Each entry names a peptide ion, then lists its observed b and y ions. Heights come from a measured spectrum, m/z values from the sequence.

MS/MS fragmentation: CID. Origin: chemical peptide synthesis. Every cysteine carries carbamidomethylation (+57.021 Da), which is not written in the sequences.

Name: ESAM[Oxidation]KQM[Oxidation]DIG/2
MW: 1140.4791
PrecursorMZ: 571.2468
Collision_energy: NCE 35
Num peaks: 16
189.123 4 y2
304.150 3 y3
427.691 4 y7++
435.154 7 b4
451.186 6 y4
463.210 13 y8++
477.189 23 b8++
506.726 3 y9++
533.731 100 b9++
579.244 2 y5
691.308 3 b6
707.339 17 y6
838.343 5 b7
854.375 4 y7
925.412 3 y8
953.370 9 b8

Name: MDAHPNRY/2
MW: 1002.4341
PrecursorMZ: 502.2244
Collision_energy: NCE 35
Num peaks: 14
182.081 2 y1
247.075 3 b2
318.112 3 b3
338.182 2 y2
343.672 17 y5++
379.191 49 y6++
411.687 19 b7++
436.704 14 y7++
452.225 3 y3
455.171 30 b4
549.278 100 y4
686.337 7 y5
757.374 3 y6
872.401 2 y7

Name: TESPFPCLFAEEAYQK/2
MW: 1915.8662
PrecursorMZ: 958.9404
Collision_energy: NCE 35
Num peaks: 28
318.130 1 b3
438.235 4 y3
509.272 4 y4
562.251 8 b5
638.314 5 y5
678.319 23 y11++
751.853 8 y12++
767.357 8 y6
800.379 87 y13++
819.334 2 b7
838.394 12 y7
843.895 100 y14++
908.417 2 y15++
932.418 8 b8
985.463 14 y8
1079.487 7 b9
1098.547 5 y9
1150.524 5 b10
1258.577 3 y10
1279.566 4 b11
1355.630 80 y11
1408.609 3 b12
1479.646 4 b13
1502.698 3 y12
1599.751 7 y13
1642.709 3 b14
1686.783 3 y14
1770.768 3 b15

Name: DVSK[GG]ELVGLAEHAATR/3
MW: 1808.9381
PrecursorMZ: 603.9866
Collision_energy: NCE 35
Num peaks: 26
215.103 6 b2
278.154 6 y5++
302.135 1 b3
342.675 1 y6++
347.204 4 y3
378.193 10 y7++
418.241 9 y4
434.735 3 y8++
443.237 4 b7++
463.246 21 y9++
512.780 9 y10++
528.290 4 b9++
544.273 3 b4
555.300 12 y5
563.809 3 b10++
569.322 19 y11++
633.844 46 y12++
673.315 3 b5
684.342 7 y6
696.859 3 b12++
755.379 37 y7
786.399 3 b6
798.429 100 y14++
868.464 1 y8
885.468 4 b7
925.485 4 y9